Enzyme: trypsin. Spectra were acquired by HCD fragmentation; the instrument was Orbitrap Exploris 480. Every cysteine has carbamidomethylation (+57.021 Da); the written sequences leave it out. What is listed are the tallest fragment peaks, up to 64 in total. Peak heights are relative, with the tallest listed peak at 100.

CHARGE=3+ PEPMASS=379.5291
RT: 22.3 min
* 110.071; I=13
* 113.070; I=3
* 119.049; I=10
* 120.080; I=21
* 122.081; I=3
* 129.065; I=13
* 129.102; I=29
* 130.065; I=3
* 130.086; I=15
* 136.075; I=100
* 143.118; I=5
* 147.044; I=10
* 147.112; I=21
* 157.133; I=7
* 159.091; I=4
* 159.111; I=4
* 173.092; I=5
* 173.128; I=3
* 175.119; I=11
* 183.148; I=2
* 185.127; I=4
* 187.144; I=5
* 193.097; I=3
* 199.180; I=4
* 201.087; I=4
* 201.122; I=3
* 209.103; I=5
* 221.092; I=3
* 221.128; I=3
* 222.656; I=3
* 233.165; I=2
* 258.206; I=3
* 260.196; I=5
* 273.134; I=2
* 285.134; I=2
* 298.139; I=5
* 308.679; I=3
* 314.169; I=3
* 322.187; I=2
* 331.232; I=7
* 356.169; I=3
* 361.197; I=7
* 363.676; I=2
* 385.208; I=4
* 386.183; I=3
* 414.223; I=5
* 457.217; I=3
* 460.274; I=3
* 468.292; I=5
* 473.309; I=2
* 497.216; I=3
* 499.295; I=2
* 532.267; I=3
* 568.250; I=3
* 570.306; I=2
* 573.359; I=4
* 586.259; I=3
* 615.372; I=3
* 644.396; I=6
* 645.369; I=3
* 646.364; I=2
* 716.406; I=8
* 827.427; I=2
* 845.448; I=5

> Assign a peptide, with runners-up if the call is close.
YGAETFHALK 0.99

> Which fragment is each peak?
110.07 imm(H), 120.08 imm(F), 129.07 int. GA, 129.10 y1-H2O, 130.09 y1-NH3, 136.08 imm(Y), 147.11 y1, 157.13 int. AL-CO, 173.09 int. AE-CO, 185.13 int. AL, 193.10 a2, 201.09 int. AE, 209.10 int. HA, 221.09 b2, 260.20 y2, 285.13 int. FH, 322.19 int. HAL, 331.23 y3, 356.17 int. FHA, 386.18 int. TFH, 414.22 y7-H2O++, 457.22 int. TFHA, 468.29 y4, 716.41 y6, 845.45 y7